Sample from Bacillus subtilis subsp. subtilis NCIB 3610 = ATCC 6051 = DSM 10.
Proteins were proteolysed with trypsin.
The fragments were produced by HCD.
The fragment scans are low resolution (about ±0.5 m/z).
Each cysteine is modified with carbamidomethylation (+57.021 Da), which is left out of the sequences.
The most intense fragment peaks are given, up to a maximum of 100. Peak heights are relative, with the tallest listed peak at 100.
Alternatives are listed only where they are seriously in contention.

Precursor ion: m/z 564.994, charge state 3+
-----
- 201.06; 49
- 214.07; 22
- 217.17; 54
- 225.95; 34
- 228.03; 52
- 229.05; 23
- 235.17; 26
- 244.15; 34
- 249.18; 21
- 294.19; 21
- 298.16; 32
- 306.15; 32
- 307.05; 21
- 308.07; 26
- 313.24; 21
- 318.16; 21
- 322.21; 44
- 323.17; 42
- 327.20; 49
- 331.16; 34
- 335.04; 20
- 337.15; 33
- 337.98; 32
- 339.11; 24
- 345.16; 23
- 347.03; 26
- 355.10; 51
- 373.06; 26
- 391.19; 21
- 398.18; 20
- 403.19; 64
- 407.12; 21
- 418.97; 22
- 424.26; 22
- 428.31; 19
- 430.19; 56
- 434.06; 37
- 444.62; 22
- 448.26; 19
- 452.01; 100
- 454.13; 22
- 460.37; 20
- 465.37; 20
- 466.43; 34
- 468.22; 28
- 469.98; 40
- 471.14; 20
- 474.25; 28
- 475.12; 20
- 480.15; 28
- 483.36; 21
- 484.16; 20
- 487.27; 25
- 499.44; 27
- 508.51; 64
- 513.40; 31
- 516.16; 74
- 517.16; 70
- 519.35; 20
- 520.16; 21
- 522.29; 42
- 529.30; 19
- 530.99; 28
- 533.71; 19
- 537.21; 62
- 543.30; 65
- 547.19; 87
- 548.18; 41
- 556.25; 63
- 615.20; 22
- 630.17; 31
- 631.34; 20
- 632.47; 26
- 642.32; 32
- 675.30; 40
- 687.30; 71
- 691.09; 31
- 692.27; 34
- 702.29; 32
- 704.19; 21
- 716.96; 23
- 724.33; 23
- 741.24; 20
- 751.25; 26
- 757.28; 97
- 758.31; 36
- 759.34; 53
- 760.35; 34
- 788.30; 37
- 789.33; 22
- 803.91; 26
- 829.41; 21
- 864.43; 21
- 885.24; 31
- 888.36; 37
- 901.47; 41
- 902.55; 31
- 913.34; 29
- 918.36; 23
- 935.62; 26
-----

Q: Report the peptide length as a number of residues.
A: It contains 17 residues.

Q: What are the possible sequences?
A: SNIGHLELAAGISGLIK
Reliability: almost certain

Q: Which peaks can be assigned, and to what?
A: y3 373.06, y4 430.19, b9^2 468.22, y6 630.17, b13^2 632.47, y7 687.30, b7 751.25, y9 829.41, b8 864.43

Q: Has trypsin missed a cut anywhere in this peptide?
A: There are none.

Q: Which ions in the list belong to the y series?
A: y3, y4, y6, y7 and y9.

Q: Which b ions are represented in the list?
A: b7, b8, b9 and b13.